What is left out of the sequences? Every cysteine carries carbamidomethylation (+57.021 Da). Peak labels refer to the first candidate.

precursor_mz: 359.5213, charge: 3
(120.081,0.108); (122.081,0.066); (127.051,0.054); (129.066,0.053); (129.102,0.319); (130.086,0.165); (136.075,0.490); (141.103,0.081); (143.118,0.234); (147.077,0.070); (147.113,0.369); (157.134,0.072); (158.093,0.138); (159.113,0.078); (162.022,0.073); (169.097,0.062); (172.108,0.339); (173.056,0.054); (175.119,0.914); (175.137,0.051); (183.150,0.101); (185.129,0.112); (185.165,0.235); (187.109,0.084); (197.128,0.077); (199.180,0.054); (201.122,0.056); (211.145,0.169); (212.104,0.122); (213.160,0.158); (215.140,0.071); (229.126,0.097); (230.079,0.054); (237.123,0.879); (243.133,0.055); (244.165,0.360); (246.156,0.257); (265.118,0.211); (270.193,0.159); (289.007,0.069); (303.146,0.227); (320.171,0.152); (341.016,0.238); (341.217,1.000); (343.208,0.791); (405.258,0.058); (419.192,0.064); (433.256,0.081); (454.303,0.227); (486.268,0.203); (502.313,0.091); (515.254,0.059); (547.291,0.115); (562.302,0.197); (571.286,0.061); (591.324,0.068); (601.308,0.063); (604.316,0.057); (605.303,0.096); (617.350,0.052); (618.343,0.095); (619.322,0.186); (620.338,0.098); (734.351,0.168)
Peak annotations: 175.119 is y1+ +R | 246.156 is y2+ +A | 343.208 is y3+ +P | 172.108 is y3++ | 515.254 is y5+ +GD | 320.171 is b2+ +YR | 433.256 is b3+ +L | 562.302 is b4+ +E | 619.322 is b5+ +G | 734.351 is b6+ +D | 158.093 is y1-NH3+ | 229.126 is y2-NH3+ | 303.146 is b2-NH3+ | 601.308 is b5-H2O+ | 405.258 is a3+ | 591.324 is a5+ | 136.075 is imm Y
Assignment: YRLEGDPAR (prob. 0.99)
Modified residues: none
Elemental formula: C46H73N15O15
Calculated monoisotopic mass: 1075.5411 Da
Bonds covered: 7 of 8
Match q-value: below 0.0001
From protein: Nephrin (NPHS1, O60500)
Position in protein: 83-91
Species: Homo sapiens
Observed mass: 1075.542 Da
Order not fixed by the main ion series: Y1-R2

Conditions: The sample was obtained from Homo sapiens. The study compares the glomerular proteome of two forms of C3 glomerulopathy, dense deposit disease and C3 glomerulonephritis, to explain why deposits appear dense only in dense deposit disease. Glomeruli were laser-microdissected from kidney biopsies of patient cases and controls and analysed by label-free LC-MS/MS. The sample: material: laser-microdissected glomeruli (FFPE kidney biopsy). The proteins were cleaved with trypsin.